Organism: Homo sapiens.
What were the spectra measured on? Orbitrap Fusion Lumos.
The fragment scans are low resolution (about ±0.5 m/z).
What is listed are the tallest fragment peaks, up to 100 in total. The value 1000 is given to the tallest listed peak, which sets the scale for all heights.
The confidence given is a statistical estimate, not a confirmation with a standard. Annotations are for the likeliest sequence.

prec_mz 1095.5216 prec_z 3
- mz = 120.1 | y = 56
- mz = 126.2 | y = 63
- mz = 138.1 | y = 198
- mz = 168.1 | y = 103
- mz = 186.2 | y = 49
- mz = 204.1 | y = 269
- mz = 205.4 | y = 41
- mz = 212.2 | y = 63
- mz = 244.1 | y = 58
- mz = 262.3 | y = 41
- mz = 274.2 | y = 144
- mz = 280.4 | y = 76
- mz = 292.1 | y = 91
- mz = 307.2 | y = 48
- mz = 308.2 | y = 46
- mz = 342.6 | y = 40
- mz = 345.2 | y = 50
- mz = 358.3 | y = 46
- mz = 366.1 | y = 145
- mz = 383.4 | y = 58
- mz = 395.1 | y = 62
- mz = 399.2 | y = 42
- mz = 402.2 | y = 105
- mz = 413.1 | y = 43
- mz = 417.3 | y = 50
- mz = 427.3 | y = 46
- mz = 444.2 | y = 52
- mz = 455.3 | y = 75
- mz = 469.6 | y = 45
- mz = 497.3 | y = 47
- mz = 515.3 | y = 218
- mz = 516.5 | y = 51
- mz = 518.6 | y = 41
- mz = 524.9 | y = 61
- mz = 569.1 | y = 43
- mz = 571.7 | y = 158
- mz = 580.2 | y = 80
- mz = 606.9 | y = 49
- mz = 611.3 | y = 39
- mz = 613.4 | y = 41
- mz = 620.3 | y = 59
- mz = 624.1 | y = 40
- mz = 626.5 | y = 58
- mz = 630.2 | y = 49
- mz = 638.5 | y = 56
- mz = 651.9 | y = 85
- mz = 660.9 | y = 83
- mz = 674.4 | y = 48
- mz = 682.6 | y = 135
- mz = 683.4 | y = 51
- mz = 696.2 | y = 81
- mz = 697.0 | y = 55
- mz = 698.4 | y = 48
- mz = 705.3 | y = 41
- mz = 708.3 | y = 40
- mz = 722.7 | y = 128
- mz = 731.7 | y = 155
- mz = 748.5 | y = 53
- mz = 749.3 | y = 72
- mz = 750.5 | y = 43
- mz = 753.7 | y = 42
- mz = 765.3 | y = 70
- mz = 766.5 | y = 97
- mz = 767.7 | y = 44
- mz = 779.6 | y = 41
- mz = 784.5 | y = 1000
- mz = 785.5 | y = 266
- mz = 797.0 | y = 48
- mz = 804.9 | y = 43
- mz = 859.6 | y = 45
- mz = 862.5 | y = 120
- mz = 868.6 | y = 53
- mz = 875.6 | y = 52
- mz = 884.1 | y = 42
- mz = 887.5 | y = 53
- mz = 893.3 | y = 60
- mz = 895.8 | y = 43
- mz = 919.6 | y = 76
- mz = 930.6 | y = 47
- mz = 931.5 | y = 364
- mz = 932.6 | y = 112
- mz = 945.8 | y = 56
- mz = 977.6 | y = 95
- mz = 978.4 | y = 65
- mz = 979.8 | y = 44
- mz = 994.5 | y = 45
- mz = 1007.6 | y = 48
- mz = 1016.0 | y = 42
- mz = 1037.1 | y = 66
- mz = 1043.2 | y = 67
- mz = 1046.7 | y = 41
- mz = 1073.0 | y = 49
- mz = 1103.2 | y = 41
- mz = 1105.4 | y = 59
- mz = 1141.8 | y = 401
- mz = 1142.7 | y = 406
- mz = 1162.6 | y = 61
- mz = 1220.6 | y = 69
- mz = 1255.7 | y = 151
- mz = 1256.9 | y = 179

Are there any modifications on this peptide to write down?
Yes. What should be reported: phosphorylation on S3 and carbamidomethylation on C16.

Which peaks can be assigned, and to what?
120.1 [Imm-F], 345.2 [y3+], 395.1 [b3+], 402.2 [y4+], 515.3 [y5+], 516.5 [y5+ iso1], 571.7 [y11++], 613.4 [y6-NH3+], 620.3 [b5+], 651.9 [b12-H2O++], 660.9 [b12++], 696.2 [b13++], 731.7 [b14++], 749.3 [b6+], 750.5 [b6+ iso1], 766.5 [y8-H2O+], 784.5 [y8+], 785.5 [y8+ iso1], 862.5 [b7+], 868.6 [b16++], 931.5 [y9+], 932.6 [y9+ iso1], 1105.4 [b9+], 1141.8 [y11+], 1162.6 [b10+], 1255.7 [y12+]

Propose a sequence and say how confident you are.
ARS[Phospho]PQELDQGTGAALC[Carbamidomethyl]FFNPLFPGDLGPTK (firm, 99%)